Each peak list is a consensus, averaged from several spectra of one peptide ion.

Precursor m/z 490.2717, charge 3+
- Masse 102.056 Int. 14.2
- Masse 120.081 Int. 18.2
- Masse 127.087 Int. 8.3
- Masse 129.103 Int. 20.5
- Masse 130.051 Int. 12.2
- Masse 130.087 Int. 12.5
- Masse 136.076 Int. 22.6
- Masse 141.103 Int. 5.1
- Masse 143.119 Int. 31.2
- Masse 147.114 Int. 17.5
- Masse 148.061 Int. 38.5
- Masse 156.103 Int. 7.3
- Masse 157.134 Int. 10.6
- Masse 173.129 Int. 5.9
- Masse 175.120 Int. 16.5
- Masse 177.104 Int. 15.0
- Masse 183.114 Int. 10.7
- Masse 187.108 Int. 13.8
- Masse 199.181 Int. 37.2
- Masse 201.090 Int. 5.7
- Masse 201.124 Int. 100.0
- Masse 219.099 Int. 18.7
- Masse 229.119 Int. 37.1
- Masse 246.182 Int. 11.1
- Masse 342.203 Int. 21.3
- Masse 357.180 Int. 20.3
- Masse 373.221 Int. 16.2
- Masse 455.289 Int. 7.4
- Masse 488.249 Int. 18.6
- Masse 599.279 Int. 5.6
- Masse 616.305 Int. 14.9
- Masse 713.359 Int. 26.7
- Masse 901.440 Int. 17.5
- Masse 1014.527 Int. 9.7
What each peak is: {"y1": 175.120, "a2": 201.124, "b2": 229.119, "b3": 342.203, "y6^2+": 357.180, "y3": 373.221, "b4": 455.289, "y4": 488.249, "y5-NH3": 599.279, "y5": 616.305, "y6": 713.359, "y8": 901.440, "y9": 1014.527}
Call: DILIISTPQDTPR (near certain, 99%)
Modifications: none; Formula: C64H109N17O22; Protein's organism: Escherichia coli; Residues whose order the peaks leave open: D1-I2, S6-T7, T11-P12

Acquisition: The sample was sourced from Escherichia coli. The experiment used HCD for fragmentation.